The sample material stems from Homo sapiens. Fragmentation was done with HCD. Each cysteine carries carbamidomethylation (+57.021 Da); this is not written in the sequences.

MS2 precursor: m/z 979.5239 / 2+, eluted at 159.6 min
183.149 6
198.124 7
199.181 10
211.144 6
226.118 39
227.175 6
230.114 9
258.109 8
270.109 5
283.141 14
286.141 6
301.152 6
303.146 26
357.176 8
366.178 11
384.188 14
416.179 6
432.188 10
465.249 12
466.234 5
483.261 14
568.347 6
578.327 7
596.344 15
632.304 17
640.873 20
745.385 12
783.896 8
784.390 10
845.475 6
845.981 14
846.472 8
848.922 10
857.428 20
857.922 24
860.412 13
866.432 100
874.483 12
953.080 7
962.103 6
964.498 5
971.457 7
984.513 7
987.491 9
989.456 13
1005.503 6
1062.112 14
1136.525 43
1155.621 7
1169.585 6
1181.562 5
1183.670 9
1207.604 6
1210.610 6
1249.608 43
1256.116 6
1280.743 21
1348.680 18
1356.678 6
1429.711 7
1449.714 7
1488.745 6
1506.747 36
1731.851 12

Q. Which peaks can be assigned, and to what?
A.
- internal-LP-CO, 183.149
- internal-PQ-CO, 198.124
- a(2), 199.181
- internal-LP, 211.144
- internal-PQ, 226.118
- b(2), 227.175
- internal-PQG, 283.141
- y(2), 303.146
- internal-PQGT, 384.188
- y(3), 432.188
- internal-PQGTVI, 596.344
- y(5), 632.304
- y(6), 745.385
- y(15)-H2O++, 857.428
- y(15)-NH3++, 857.922
- y(7), 860.412
- y(15)++, 866.432
- y(8)-H2O, 971.457
- y(8), 989.456
- y(9), 1136.525
- y(10), 1249.608
- y(11), 1348.680
- y(12), 1449.714
- y(13)-H2O, 1488.745
- y(13), 1506.747
- y(15), 1731.851

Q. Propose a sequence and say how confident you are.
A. LLPQGTVIFEDISIEHF, almost certain

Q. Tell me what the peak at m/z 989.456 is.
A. m/z 989.456 is identified as y(8), representing the last 8 residues (EDISIEHF), charge 1+.

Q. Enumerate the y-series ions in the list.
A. y2, y3, y5, y6, y7, y8, y9, y10, y11, y12, y13 and y15.

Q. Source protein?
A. Cold shock domain-containing protein E1 (CSDE1, O75534), residues 247 to 263.